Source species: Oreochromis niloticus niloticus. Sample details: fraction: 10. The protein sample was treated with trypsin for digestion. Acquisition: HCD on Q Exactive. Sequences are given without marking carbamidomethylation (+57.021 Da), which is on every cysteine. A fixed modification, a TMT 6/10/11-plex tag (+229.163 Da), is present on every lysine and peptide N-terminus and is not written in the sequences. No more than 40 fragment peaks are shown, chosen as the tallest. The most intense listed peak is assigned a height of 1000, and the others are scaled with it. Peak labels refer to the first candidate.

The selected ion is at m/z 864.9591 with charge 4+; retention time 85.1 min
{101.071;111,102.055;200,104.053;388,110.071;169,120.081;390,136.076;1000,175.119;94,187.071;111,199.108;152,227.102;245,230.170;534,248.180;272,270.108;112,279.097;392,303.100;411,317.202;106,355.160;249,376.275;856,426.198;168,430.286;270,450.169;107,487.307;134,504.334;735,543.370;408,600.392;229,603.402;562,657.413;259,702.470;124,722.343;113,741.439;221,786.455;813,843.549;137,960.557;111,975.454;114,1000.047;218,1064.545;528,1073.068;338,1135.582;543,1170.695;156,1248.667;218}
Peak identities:
- 136.076: immonium Y
- 376.275: y1
- 786.455: b6
- 504.334: y2
- 603.402: y3
- 1135.582: b9
- 230.170: intact tag
- 1064.545: b8
- 543.370: b3
- 279.097: internal YD
- 120.081: immonium F
- 104.053: immonium M
- 430.286: b2
- 657.413: b5
- 355.160: internal PEQ
- 227.102: internal PE
- 600.392: b4
- 1248.667: b10
- 102.055: immonium E
- 426.198: internal PEQA
- 1170.695: y8
- 199.108: internal PE-28
- 487.307: y2-17
- 702.470: y4
- 960.557: y6
- 187.071: internal GE
- 101.071: immonium Q
- 317.202: b1
Top hit: SILGGEYDALPEQAFYM[Oxidation]VGPIEEVVQK
Assignment confidence: secure
Mods: oxidation on M17
Chemical formula: C152[13C]8H248N32[15N]2O48S
Mass error: +3.8 ppm
Backbone bonds with an ion: 15 of 26
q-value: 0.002
Neutral mass: 3455.807 Da
Stretches of unproven order: Y7-D8, P11-G19, P20-I21